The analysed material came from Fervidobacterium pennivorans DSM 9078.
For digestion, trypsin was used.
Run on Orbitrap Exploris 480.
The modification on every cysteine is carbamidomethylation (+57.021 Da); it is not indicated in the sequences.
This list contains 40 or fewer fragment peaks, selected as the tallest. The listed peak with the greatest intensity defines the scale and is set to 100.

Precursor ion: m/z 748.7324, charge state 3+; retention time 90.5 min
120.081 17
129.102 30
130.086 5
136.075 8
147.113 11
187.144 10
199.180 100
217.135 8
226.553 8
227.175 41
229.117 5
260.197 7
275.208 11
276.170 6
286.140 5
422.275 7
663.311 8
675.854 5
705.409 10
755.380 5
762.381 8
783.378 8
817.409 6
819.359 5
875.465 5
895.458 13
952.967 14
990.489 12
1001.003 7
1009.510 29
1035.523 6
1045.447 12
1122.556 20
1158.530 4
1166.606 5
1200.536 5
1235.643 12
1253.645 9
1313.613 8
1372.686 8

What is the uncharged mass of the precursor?
The value is 2243.175 Da, the product of (m/z − 1.00728) and 3.

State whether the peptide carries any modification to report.
No modification to report.

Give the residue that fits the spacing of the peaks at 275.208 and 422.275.
It works out to 147.067, which fits phenylalanine (F) (residue mass 147.068).

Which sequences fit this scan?
LILDGVFNHLSSENPWFKK (confidence 99%)

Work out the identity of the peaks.
147.11 → y1+
275.21 → y2+
422.28 → y3+
705.41 → y5+
1035.52 → y8+
1122.56 → y9+
1235.64 → y10+
817.41 → y13++
895.46 → y15++
952.97 → y16++
1009.51 → y17++
227.18 → b2+
129.10 → y1-H2O+
130.09 → y1-NH3+
1001.00 → y17-NH3++
199.18 → a2+
229.12 → int(LD)
276.17 → int(FK)
286.14 → int(LDG)
120.08 → imm. F

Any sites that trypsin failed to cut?
The chain stayed uncut after K18, which makes 1.

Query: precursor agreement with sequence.
Taking 748.7319 as the calculated m/z, the error equals +0.7 ppm.

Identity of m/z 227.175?
The signal at m/z 227.175 corresponds to b2+, namely the first 2 residues (LI), charge 1+.

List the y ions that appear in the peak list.
y1, y2, y3, y5, y8, y9, y10, y13, y15, y16 and y17.